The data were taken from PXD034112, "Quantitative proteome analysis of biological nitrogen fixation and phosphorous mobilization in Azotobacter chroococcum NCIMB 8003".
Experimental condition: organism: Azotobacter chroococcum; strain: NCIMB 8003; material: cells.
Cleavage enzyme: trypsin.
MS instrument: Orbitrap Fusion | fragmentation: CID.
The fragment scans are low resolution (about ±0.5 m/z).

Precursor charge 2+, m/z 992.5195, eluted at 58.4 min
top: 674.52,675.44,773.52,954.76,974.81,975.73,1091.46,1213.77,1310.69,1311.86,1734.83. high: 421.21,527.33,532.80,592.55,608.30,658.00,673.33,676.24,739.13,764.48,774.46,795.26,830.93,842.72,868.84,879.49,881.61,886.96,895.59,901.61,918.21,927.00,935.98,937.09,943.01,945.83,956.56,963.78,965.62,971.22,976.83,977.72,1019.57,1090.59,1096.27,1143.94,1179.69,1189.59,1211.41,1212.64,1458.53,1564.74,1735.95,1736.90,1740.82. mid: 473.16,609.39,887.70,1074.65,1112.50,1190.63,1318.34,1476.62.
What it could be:
1. LHGISTGEVAMDVPTMVAR 0.99
Calculated monoisotopic mass: 1982.9918 Da | Bond coverage: 9 of 18 | Order not fixed by the main ion series: H2-I4, G7-E8, M11-D12, P14-R19
Fragment annotation: y6 (674.52) | y7 (773.52) | y9 (1019.57) | y10 (1090.59) | y11 (1189.59) | y14(2+) (739.13) | y18(2+) (935.98) | b4 (421.21) | b6 (609.39) | b10 (965.62) | b13 (1310.69) | y18-18(2+) (927.00) | y7 iso1 (774.46) | y11 iso1 (1190.63)